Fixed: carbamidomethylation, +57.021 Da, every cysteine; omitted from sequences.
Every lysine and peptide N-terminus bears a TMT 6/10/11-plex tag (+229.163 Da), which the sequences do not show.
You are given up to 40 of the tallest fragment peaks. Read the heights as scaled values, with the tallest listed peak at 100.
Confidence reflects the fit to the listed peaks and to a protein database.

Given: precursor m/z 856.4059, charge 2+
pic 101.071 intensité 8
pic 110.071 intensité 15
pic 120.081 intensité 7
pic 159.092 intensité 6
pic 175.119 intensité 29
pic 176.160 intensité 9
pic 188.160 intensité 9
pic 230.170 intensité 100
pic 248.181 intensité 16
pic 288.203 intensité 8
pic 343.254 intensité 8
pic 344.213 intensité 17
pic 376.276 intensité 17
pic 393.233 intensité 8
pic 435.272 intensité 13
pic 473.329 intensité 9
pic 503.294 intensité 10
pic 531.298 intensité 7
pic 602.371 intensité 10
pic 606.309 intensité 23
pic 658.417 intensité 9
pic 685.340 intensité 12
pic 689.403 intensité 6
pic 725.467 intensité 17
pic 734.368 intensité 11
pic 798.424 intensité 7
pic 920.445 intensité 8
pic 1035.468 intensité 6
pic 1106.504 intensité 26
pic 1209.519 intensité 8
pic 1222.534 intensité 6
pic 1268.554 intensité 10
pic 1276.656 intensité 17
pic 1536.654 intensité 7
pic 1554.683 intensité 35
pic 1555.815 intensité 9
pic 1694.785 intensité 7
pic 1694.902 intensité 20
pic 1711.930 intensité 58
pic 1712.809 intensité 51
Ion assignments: 120.081 imm F, 159.092 imm W, 175.119 y1, 230.170 cleaved tag, 344.213 b1, 503.294 y5, 606.309 b3, 734.368 b5, 920.445 b6, 1035.468 y9, 1106.504 y10, 1209.519 b8
First choice: NFDAGWCEIGASR
Match probability: 99%
Alternative assignments: none in contention
PTMs: only the fixed ones
Calculated monoisotopic mass: 1710.7987 Da
Explained intensity: 38%
Protein: Carboxypeptidase B (CPB1, P15086)
Residues: 253-265
Measured neutral mass: 1710.797 Da
Residues whose order the peaks leave open: F2-D3, C7-E8, I9-S12

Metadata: Source species: Homo sapiens. Conditions of this sample: material: esophageal biopsy; multiplexed: Barrett's esophagus, paired adjacent normal and non-Barrett's control biopsies. Digestion protease: trypsin. The instrument used was Q Exactive HF-X. The peak lists were processed by MaxQuant, which moves fragments of known charge to their 1+ m/z.